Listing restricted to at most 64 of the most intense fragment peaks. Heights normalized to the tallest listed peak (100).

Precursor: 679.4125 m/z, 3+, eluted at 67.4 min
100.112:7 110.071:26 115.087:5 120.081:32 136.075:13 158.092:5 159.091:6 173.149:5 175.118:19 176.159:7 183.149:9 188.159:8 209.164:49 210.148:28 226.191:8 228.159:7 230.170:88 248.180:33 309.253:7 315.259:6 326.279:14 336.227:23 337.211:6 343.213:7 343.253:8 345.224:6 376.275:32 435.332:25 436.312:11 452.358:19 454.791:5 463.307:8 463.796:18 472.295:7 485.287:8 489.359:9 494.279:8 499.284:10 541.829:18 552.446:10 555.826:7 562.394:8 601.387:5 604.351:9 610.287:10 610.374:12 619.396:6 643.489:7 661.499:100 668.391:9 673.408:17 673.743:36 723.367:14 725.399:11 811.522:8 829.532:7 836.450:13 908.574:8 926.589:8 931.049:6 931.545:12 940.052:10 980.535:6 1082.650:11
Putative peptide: (+229.16)-IEGRPGASLPP(+15.99)LNLK(+229.16)
Est. probability: 35%
Fragment annotation:
* 376.275 = y1 +K(+229.16)
* 489.359 = y2 +L
* 829.532 = y5 +P(+15.99)LN
* 926.589 = y6 +P
* 463.796 = y6++
* 343.253 = b1 +(+229.16)-I
* 472.295 = b2 +E
* 343.213 = b4++ +GR
* 499.284 = b8++
* 555.826 = b9++ +L
* 604.351 = b10++ +P
* 668.391 = b4-NH3
* 980.535 = b8-NH3
* 315.259 = a1
* 673.408 = precursor-H2O+++
* 673.743 = precursor-NH3+++
* 230.170 = whole tag

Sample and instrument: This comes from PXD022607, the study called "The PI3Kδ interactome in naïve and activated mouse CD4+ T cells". This one is from Mus musculus. Experimental condition: material: CD4+ T cell blasts; extract: streptavidin affinity purification; mixed: p110δ-AviTag vs control pull-down, unstimulated vs TCR-stimulated. The digest was prepared with trypsin. Fragmentation was carried out by HCD, with Q Exactive Plus as the instrument.